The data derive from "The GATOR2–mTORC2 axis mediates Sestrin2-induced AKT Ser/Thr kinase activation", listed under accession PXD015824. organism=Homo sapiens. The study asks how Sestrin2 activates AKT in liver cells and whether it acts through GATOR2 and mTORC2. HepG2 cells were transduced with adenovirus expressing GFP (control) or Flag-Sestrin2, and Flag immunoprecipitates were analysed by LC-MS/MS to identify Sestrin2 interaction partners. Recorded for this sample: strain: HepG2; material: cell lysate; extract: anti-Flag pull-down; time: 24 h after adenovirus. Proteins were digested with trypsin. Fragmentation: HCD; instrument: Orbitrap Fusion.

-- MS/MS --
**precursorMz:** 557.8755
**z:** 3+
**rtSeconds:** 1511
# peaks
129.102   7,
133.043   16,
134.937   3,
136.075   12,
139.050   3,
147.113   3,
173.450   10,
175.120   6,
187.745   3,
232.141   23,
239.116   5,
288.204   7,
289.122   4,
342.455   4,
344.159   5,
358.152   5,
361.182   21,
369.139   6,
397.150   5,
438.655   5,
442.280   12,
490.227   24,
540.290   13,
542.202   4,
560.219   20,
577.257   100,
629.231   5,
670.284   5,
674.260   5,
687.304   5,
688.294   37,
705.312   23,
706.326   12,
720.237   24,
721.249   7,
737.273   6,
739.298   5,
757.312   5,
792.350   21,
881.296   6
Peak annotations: y1 +R = 175.120, y2 +G = 232.141, y3 +E = 361.182, y4 +E = 490.227, y5 +S = 577.257, y6 +Q = 705.312, y7 +S = 792.350, b3 +YGH = 358.152, b5 +SD = 560.219, b6 +C(+57.02) = 720.237, y3-NH3 = 344.159, y6-H2O = 687.304, y6-NH3 = 688.294, b5-H2O = 542.202, GHSD internal = 397.150, immonium C(cam) = 133.043, immonium Y = 136.075
Call: YGHSDC(+57.02)C(+57.02)SQSEEGR (confidence 99%)
Modifications: carbamidomethylation on C6 and carbamidomethylation on C7 | Backbone bonds with an ion: 10 of 13 | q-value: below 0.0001 | Protein: Alpha-fetoprotein (AFP, P02771) | Taxon: Homo sapiens | Measured neutral mass: 1670.605 Da | Residues whose order the peaks leave open: Y1-H3, S4-D5